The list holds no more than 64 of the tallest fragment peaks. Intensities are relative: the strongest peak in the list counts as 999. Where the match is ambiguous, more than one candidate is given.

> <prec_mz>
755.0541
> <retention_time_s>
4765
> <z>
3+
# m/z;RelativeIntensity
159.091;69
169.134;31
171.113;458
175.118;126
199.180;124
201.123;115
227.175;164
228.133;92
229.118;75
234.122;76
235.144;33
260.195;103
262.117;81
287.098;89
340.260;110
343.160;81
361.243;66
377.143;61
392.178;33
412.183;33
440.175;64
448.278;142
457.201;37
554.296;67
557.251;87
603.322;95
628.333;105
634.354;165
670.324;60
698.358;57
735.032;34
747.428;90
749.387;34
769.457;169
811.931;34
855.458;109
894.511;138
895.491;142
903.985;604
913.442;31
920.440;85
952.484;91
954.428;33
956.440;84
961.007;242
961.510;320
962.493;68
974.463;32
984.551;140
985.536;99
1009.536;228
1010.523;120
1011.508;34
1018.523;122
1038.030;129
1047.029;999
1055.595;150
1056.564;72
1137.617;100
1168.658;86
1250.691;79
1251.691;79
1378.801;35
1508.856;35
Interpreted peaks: y18²⁺ at 1047.029 | y15²⁺ at 903.985 | b2 at 171.113 | y16²⁺ isotope at 961.510 | y16²⁺ at 961.007 | y8 at 1009.536 | y5 at 634.354 | y4 at 448.278 | y7 at 894.511 | y18-H2O²⁺ at 1038.030 | y17²⁺ at 1018.523 | y14²⁺ at 855.458 | y2 at 260.195 | y9 at 1137.617 | b3 at 228.133 | y16-NH3²⁺ at 952.484 | y6 at 747.428 | int. GDN at 287.098 | int. PSDEK at 557.251 | b4 at 343.160 | y10 isotope at 1251.691 | y10 at 1250.691 | immonium W at 159.091 | y3 at 361.243 | b5-NH3 at 440.175 | y18³⁺ at 698.358 | b5 at 457.201 | y11 at 1378.801 | y13²⁺ at 811.931 | p-NH3³⁺ at 749.387
Match: AVGDNPSDEKLKDFIWSTLK
P(correct): 90%
Other possibilities: n/a
Chemical formula: C102H159N25O33
Monoisotopic mass: 2262.1532 Da
Precursor mass error: -5.6 ppm
Intensity explained: 64%
Bond coverage: 16 of 19
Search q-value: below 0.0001
Order not shown by the fragments: A1-V2, D8-E9, L19-K20

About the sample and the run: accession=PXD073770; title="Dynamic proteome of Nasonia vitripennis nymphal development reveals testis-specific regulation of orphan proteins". Origin (species): Nasonia vitripennis. Proteins were cut into peptides with trypsin. The instrument in this experiment was Q Exactive HF.